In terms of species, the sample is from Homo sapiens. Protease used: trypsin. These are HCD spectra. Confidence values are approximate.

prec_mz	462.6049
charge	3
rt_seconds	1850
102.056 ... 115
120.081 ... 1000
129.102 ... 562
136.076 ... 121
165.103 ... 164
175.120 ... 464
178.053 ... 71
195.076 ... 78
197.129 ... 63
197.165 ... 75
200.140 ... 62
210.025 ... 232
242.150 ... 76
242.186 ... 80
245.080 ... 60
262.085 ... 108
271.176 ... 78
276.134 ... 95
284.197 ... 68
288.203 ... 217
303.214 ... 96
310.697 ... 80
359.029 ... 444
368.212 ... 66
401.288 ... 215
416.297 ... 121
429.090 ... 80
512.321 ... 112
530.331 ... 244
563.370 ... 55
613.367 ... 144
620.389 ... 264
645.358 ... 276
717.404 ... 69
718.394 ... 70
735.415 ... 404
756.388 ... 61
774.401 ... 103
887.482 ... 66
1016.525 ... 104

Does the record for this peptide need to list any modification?
Modifications to report: none.

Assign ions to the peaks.
* 175.120 = y1 +R
* 288.203 = y2 +L
* 401.288 = y3 +I
* 530.331 = y4 +E
* 645.358 = y5 +D
* 774.401 = y6 +E
* 887.482 = y7 +L
* 1016.525 = y8 +E
* 242.186 = b2 +KL
* 271.176 = y2-NH3
* 512.321 = y4-H2O
* 756.388 = y6-H2O
* 102.056 = Imm-E

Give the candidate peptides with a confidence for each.
* KLKELEDEILR: near certain, 99%

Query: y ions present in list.
y1, y2, y3, y4, y5, y6, y7 and y8.

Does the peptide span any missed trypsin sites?
After K1 and K3; 2 in total.